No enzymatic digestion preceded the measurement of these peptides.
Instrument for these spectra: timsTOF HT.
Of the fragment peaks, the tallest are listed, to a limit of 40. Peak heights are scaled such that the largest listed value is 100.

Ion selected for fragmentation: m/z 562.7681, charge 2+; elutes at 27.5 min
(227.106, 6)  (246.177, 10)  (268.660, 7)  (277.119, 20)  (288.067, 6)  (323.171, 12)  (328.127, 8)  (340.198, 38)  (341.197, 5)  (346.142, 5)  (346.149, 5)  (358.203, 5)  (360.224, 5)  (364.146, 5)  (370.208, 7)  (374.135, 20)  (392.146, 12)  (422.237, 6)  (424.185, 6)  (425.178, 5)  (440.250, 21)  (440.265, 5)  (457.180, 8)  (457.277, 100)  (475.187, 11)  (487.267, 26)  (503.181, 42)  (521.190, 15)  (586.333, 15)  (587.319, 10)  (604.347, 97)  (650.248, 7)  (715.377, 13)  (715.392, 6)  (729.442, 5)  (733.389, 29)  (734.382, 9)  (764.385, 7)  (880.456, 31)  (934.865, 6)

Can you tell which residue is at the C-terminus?
Valine, written V.

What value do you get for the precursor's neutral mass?
1123.522 Da [(m/z − 1.00728) × 2].

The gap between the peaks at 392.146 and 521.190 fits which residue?
The gap is 129.044, which matches glutamate (E), residue mass 129.043.

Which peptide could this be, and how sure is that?
EDFEFPNKV
Confidence: 99%

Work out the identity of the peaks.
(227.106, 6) [unassigned]  (246.177, 10) [unassigned]  (268.660, 7) [unassigned]  (277.119, 20) [FE internal]  (288.067, 6) [unassigned]  (323.171, 12) [unassigned]  (328.127, 8) [unassigned]  (340.198, 38) [PNK internal]  (341.197, 5) [unassigned]  (346.142, 5) [unassigned]  (346.149, 5) [unassigned]  (358.203, 5) [unassigned]  (360.224, 5) [y(3)]  (364.146, 5) [unassigned]  (370.208, 7) [unassigned]  (374.135, 20) [b(3)-18]  (392.146, 12) [b(3)]  (422.237, 6) [unassigned]  (424.185, 6) [FEF internal]  (425.178, 5) [unassigned]  (440.250, 21) [y(4)-17]  (440.265, 5) [unassigned]  (457.180, 8) [unassigned]  (457.277, 100) [y(4)]  (475.187, 11) [unassigned]  (487.267, 26) [FPNK internal]  (503.181, 42) [b(4)-18]  (521.190, 15) [b(4)]  (586.333, 15) [unassigned]  (587.319, 10) [y(5)-17]  (604.347, 97) [y(5)]  (650.248, 7) [b(5)-18]  (715.377, 13) [y(6)-18]  (715.392, 6) [unassigned]  (729.442, 5) [unassigned]  (733.389, 29) [y(6)]  (734.382, 9) [unassigned]  (764.385, 7) [unassigned]  (880.456, 31) [y(7)]  (934.865, 6) [unassigned]

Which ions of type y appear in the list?
y3, y4, y5, y6 and y7.

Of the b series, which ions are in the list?
b3 and b4.

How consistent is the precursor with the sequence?
Using the theoretical m/z of 562.7666, one obtains an error of +2.7 ppm.

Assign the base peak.
mz=457.277; ion=y(4); description=the last 4 residues (PNKV), charge 1+